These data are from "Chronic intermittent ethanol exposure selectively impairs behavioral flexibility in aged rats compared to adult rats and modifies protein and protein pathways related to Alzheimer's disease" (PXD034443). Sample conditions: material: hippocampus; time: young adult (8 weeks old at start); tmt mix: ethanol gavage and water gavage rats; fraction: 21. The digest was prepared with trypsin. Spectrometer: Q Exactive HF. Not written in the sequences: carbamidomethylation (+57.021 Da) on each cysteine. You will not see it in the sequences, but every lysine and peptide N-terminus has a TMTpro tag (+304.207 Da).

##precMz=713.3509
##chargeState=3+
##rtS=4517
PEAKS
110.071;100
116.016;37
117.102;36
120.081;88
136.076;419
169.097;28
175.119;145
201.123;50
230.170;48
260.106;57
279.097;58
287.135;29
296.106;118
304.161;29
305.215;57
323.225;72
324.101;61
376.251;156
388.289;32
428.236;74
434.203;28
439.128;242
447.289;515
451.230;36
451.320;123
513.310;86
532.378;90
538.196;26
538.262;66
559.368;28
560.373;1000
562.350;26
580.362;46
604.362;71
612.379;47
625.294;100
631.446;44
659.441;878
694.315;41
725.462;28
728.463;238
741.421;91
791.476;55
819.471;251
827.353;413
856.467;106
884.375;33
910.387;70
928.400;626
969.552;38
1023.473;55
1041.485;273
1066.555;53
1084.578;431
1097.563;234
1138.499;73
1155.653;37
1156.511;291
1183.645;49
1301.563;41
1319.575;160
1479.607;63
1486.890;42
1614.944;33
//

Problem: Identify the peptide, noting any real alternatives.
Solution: AAIVCYDLTDSSSFER - 99%

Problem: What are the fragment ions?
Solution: 175.119 y1; 304.161 y2; 451.230 y3; 538.262 y4; 625.294 y5; 827.353 y7; 928.400 y8; 1041.485 y9; 1156.511 y10; 1319.575 y11; 1479.607 y12; 376.251 b1; 447.289 b2; 560.373 b3; 659.441 b4; 819.471 b5; 1097.563 b7; 287.135 y2-NH3; 434.203 y3-NH3; 694.315 y6-H2O; 910.387 y8-H2O; 1023.473 y9-H2O; 1138.499 y10-H2O; 1301.563 y11-H2O; 532.378 a3; 631.446 a4; 791.476 a5; 260.106 internal-VC; 279.097 internal-YD; 296.106 internal-CY-CO; 324.101 internal-CY; 439.128 internal-CYD; 538.196 internal-VCYD; 120.081 imm F; 136.076 imm Y; 305.215 cleaved tag